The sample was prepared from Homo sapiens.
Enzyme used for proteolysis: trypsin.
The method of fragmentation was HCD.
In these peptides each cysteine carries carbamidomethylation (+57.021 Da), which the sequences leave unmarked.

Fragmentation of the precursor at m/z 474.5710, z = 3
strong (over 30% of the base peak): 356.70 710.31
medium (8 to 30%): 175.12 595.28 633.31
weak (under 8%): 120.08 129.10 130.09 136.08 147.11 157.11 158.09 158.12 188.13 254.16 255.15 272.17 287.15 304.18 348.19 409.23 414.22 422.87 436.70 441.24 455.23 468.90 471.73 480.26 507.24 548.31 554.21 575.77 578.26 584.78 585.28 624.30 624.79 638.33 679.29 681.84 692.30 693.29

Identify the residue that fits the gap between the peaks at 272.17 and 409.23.
The match is histidine (H): gap 137.06, residue mass 137.06.

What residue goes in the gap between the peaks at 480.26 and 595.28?
A difference of 115.02 is observed; it matches aspartate (D), residue mass 115.03.

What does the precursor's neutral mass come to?
1420.691 Da [(m/z − 1.00728) × 3].

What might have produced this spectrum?
RPPEDDFRHPR [99%]

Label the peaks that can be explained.
imm F	120.08
y1-H2O	157.11
y1-NH3	158.09
y1	175.12
b2	254.16
y2-NH3	255.15
y2	272.17
int FR	304.18
y5-NH3 2+	348.19
y5 2+	356.70
y3	409.23
y6 2+	414.22
int FRH	441.24
precursor-NH3 3+	468.90
y7 2+	471.73
b4	480.26
b8 2+	507.24
y4-NH3	548.31
int PPEDD	554.21
b9 2+	575.77
b5-NH3	578.26
y9 2+	584.78
y9 2+ M+1	585.28
b5	595.28
b10 2+	624.30
y10-NH3 2+	624.79
y10 2+	633.31
b6-H2O	692.30
b6-NH3	693.29
b6	710.31

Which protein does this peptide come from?
RNA-binding protein 12B (RBM12B, Q8IXT5), residues 605 to 615.

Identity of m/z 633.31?
At m/z 633.31: y10 2+, corresponding to the last 10 residues (PPEDDFRHPR), charge 2+.